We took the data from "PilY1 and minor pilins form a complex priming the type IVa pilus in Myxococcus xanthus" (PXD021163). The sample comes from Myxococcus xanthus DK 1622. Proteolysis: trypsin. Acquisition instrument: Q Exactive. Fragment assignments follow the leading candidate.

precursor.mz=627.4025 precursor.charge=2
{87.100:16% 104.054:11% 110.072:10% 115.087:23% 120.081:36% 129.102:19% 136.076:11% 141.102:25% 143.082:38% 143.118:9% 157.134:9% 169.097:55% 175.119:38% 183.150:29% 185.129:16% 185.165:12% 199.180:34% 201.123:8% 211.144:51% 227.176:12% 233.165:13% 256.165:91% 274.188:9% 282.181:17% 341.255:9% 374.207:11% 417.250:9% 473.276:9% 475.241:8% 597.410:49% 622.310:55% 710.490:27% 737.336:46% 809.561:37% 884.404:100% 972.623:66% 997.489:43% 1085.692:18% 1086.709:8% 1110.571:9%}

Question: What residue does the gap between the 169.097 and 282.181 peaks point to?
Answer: Here the gap is 113.084, a match for leucine or isoleucine (L/I) with its residue mass of 113.084.

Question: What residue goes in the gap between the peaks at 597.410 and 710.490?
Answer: Observed 113.080, residue mass 113.084, matched to leucine or isoleucine (L/I).

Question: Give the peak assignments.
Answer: 175.12 (y1) | 597.41 (y5) | 710.49 (y6) | 809.56 (y7) | 972.62 (y8) | 169.10 (b2) | 282.18 (b3) | 141.10 (a2) | 374.21 (int PIY) | 473.28 (int PIYV) | 136.08 (imm Y)

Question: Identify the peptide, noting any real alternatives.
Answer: APIYVIPLVLR (99%)

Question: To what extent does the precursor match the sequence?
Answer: The m/z should be 627.4026 in theory, so the error is -0.2 ppm.

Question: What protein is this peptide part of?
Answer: Non-ribosomal peptide synthetase (mchB, Q1D517), residues 1560 to 1570.

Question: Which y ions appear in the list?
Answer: y1, y5, y6, y7 and y8.

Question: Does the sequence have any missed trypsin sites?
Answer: No site was missed.